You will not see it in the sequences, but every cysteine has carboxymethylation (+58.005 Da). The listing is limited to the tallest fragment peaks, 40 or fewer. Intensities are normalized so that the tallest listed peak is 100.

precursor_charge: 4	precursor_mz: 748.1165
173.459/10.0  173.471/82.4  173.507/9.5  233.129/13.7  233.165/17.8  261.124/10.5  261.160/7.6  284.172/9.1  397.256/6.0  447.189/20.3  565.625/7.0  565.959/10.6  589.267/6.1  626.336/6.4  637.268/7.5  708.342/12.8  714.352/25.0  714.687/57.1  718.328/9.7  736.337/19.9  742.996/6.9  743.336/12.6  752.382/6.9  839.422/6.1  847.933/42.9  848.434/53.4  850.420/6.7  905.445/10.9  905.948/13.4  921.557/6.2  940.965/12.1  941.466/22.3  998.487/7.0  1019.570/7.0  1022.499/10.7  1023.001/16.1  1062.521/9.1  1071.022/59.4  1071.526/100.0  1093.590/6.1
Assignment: FLCTGGVIPYADPNTCKGDSGGPLIIHK
Posterior probability: 90%
Modifications: only the fixed ones
Molecular formula: C132H205N33O42S2
Calculated monoisotopic mass: 2988.4361 Da
Precursor error: +0.3 ppm
Bonds covered: 11 of 27
Observed mass: 2988.437 Da
Labelled peaks: 233.165 -> a2, 261.160 -> b2, 284.172 -> y2, 397.256 -> y3, 447.189 -> int(PYAD), 565.625 -> y16+++, 565.959 -> y16+++ isotope, 637.268 -> b6, 708.342 -> a7, 714.352 -> y20+++, 714.687 -> y20+++ isotope, 718.328 -> b7-H2O, 736.337 -> b7, 839.422 -> y16-NH3++, 847.933 -> y16++, 848.434 -> y16++ isotope, 905.445 -> y17++, 905.948 -> y17++ isotope, 921.557 -> y9, 940.965 -> y18++, 941.466 -> y18++ isotope, 1022.499 -> y19++, 1023.001 -> y19++ isotope, 1062.521 -> y20-NH3++, 1071.022 -> y20++, 1071.526 -> y20++ isotope

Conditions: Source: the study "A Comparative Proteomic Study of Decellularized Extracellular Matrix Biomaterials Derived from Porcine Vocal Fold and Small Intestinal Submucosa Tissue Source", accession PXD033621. Organism of origin: Sus scrofa. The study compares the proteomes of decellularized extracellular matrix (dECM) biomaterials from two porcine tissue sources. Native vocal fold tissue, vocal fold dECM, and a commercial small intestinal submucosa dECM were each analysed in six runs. Recorded for this sample: material: vocal fold; treatment: native (not decellularized). Digest: trypsin. Recorded on Orbitrap Fusion.